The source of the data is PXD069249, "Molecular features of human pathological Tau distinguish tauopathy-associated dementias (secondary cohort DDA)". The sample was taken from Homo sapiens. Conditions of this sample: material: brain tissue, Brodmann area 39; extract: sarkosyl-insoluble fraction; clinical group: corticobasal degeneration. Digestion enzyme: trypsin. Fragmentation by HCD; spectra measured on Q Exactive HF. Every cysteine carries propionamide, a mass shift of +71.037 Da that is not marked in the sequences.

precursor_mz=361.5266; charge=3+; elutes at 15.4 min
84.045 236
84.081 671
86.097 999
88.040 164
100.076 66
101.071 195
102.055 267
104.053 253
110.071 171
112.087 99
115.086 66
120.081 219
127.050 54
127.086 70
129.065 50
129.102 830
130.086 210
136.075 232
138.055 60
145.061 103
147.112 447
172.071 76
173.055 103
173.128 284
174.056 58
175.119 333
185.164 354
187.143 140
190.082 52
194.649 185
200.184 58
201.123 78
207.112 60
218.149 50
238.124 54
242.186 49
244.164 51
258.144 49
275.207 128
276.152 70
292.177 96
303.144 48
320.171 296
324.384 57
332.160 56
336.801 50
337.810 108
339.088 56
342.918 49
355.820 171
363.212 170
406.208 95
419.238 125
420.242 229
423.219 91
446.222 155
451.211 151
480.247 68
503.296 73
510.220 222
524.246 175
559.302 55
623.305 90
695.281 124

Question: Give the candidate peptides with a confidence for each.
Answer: {"RYMEDLKK": "confident, 99%"}

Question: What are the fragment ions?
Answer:
147.112: y1
275.207: y2
194.649: y3^2+
320.171: b2
451.211: b3
695.281: b5
129.102: y1-H2O
130.086: y1-NH3
303.144: b2-NH3
292.177: a2
423.219: a3
84.045: imm(E-H2O)
84.081: imm(K-NH3)
86.097: imm(L/I)
88.040: imm(D)
102.055: imm(E)
104.053: imm(M)
112.087: imm(R-NH3)
136.075: imm(Y)

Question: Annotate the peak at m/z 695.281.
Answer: That's b5 at m/z 695.281, in other words the first 5 residues (RYMED), charge 1+.

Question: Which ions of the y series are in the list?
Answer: y1, y2 and y3.

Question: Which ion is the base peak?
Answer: m/z 86.097 corresponds to imm(L/I), i.e. the immonium ion of leucine or isoleucine.